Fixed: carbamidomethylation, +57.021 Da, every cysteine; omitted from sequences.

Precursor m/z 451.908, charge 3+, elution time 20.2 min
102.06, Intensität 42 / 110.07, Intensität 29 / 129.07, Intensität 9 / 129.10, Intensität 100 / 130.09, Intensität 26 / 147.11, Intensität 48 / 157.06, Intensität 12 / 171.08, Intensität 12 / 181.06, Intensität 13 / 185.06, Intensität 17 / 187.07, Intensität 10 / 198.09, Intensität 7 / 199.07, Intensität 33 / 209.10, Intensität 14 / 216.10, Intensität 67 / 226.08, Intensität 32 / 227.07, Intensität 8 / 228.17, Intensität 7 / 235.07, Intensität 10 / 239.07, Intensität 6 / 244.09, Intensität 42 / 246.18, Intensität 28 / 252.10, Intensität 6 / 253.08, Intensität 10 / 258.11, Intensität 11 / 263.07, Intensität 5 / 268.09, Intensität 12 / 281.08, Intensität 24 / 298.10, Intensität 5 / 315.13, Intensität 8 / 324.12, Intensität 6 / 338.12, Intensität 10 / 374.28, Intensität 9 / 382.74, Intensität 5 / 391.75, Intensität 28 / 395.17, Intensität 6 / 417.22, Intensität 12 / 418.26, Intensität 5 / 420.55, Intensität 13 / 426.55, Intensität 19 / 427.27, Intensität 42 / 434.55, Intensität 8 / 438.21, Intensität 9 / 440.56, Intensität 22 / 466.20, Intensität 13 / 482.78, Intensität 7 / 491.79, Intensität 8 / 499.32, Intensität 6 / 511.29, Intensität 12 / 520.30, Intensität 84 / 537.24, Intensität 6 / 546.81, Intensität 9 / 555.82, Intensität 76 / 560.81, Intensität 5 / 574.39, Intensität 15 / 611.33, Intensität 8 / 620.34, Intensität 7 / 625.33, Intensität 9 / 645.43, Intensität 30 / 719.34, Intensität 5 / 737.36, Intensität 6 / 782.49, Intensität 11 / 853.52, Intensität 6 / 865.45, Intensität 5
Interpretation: NEAGEAHASIKVK - confident
Modified residues: none | Monoisotopic mass: 1352.7048 Da | Source protein: Myosin-binding protein C, slow-type (MYBPC1, Q00872) | Location: 603-615
Fragment matches: 147.11 y1, 246.18 y2, 374.28 y3, 574.39 y5, 645.43 y6, 782.49 y7, 391.75 y7^2, 853.52 y8, 427.27 y8^2, 491.79 y9^2, 520.30 y10^2, 555.82 y11^2, 620.34 y12^2, 244.09 b2, 315.13 b3, 129.10 y1-H2O, 130.09 y1-NH3, 228.17 y2-H2O, 382.74 y7-H2O^2, 418.26 y8-H2O^2, 482.78 y9-H2O^2, 511.29 y10-H2O^2, 546.81 y11-H2O^2, 611.33 y12-H2O^2, 226.08 b2-H2O, 227.07 b2-NH3, 298.10 b3-NH3, 216.10 a2, 129.07 int AG, 187.07 int GE, 209.10 int AH, 258.11 int EAG, 395.17 int GEAH, 102.06 E immonium, 110.07 H immonium

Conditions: Sample: Homo sapiens. Proteolytic enzyme: trypsin. The spectra were recorded with HCD fragmentation.